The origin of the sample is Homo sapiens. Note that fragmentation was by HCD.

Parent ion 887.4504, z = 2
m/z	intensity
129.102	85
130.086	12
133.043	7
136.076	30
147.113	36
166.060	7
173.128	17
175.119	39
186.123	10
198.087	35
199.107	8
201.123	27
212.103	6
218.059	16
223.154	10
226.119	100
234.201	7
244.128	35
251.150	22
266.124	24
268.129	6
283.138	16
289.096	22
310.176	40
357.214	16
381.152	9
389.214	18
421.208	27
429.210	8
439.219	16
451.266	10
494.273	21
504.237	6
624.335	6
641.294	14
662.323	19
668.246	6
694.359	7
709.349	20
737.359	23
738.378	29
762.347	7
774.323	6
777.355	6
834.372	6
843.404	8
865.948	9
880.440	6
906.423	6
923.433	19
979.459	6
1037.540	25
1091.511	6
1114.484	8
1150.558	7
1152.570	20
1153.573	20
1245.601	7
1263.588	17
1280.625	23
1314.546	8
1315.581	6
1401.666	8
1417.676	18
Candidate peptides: {"[Carbamyl]-TVLHQDWLNGKEYK": "99%"}
Modified residues: carbamylation on the N-terminus | Formula: C80H120N22O24 | Share of listed intensity explained: 65% | Bond coverage: 11 of 13
Assigned peaks:
147.11: y1 +K
310.18: y2 +Y
439.22: y3 +E
624.34: y5 +GK
738.38: y6 +N
1037.54: y8 +WL
1152.57: y9 +D
1280.63: y10 +Q
1417.68: y11 +H
709.35: y11(2+)
244.13: b2 +[Carbamyl]-TV
357.21: b3 +L
494.27: b4 +H
737.36: b6 +QD
923.43: b7 +W
1150.56: b9 +LN
129.10: y1-H2O
130.09: y1-NH3
421.21: y3-H2O
1263.59: y10-NH3
226.12: b2-H2O
186.12: int GK
223.15: int LH-CO
251.15: int LH
266.12: int HQ
381.15: int HQD
429.21: int NGKE
136.08: immonium Y
1153.57: y9 isotope